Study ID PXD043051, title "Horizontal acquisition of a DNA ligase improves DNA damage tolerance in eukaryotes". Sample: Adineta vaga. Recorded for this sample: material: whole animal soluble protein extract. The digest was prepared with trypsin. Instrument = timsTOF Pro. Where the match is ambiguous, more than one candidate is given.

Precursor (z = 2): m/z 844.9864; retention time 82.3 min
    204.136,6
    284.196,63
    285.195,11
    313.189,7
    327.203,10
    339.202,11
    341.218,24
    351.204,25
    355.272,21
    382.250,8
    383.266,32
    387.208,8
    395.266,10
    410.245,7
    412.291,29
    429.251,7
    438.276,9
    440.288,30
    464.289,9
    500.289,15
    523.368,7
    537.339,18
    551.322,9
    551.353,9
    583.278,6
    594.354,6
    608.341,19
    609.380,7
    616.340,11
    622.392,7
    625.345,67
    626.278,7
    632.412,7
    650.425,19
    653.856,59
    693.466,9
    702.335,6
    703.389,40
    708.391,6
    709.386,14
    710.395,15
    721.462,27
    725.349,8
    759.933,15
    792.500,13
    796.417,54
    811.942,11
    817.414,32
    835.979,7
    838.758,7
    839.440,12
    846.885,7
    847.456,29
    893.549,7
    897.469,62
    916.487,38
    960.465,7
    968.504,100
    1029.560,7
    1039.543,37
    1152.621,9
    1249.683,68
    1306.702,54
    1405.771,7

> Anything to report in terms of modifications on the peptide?
No modifications to list.

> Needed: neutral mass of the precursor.
1687.958 Da, i.e. (m/z − 1.00728) × 2.

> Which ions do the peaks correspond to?
204.14 -> y2, 284.20 -> b3, 351.20 -> y3, 355.27 -> a4, 383.27 -> b4, 387.21 -> internal-LAAM, 412.29 -> a5, 440.29 -> b5, 464.29 -> y4, 537.34 -> b6, 551.32 -> y5, 608.34 -> y6, 616.34 -> y13-H2O 2+, 625.35 -> y13 2+, 632.41 -> b7-H2O, 650.43 -> b7, 653.86 -> y14 2+, 693.47 -> a8, 703.39 -> y15 2+, 721.46 -> b8, 759.93 -> y16 2+, 792.50 -> b9, 835.98 -> parent-H2O 2+, 897.47 -> y9, 968.50 -> y10, 1039.54 -> y11, 1152.62 -> y12, 1249.68 -> y13, 1306.70 -> y14, 1405.77 -> y15

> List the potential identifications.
{"GLLVGPLAAMASGSLFGK": "90%"}